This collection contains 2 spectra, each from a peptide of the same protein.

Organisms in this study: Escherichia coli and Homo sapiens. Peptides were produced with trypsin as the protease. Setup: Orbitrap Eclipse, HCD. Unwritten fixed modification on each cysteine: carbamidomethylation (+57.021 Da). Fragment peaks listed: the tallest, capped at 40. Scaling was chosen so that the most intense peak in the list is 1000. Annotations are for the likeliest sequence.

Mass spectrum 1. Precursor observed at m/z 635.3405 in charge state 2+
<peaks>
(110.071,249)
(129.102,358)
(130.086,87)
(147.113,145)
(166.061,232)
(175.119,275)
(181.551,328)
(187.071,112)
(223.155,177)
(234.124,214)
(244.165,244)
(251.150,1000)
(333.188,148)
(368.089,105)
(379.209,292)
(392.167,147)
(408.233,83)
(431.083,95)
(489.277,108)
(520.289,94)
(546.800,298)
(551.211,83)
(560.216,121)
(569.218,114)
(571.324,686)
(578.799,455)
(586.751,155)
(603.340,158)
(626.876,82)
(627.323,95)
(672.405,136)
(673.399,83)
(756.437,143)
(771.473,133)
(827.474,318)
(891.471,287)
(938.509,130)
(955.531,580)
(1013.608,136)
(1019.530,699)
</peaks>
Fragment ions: 251.150 b2; 1019.530 y9; 955.531 y9-CH4SO; 578.799 y10++; 827.474 y8-CH4SO; 546.800 y10-CH4SO++; 379.209 b3; 891.471 y8; 175.119 y1; 110.071 immonium H; 223.155 a2; 603.340 parent-CH4SO++; 333.188 y3; 756.437 y7-CH4SO; 489.277 y5; 673.399 y6
Peptide call: LHQAM[Oxidation]K[Propionyl]GVGTR
Est. probability: 0.90

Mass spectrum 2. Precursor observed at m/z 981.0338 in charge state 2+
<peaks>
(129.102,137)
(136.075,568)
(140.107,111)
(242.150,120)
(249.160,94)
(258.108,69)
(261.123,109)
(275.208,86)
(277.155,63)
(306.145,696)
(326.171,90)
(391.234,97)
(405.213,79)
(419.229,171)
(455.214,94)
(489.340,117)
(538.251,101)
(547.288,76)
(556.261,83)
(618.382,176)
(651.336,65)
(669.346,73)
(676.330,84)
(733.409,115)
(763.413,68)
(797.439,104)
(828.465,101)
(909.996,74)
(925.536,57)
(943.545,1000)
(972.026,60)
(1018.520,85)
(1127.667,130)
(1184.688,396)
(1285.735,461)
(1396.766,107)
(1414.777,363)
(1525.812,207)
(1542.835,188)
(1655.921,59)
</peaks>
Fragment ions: 943.545 y8; 306.145 b3; 136.075 immonium Y; 1285.735 y11; 1184.688 y10; 1414.777 y12; 1525.812 y13-NH3; 1542.835 y13; 618.382 y5; 419.229 b4; 129.102 y1-H2O; 1127.667 y9; 242.150 LQ internal; 489.340 y4; 733.409 y6; 1396.766 y12-H2O; 828.465 y14++; 391.234 a4; 455.214 PLDE internal; 249.160 YL-CO internal; 326.171 PLD internal; 275.208 y2; 1018.520 b9; 676.330 b6; 556.261 PLDET internal; 405.213 YLQ internal; 547.288 b5; 909.996 y15++; 669.346 PLDETL internal; 258.108 QE internal; 763.413 y13-NH3++; 277.155 YL internal; 972.026 parent-H2O++; 1655.921 y14; 925.536 y8-H2O
Peptide call: AAYLQETGK[Propionyl]PLDETLKK
Est. probability: 0.90

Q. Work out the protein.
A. Annexin A1 (ANXA1, P04083, Homo sapiens).

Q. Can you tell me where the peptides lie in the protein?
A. AAYLQETGKPLDETLKK (82-98), LHQAMKGVGTR (282-292).

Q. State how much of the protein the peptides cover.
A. Coverage 8% (28/346 residues).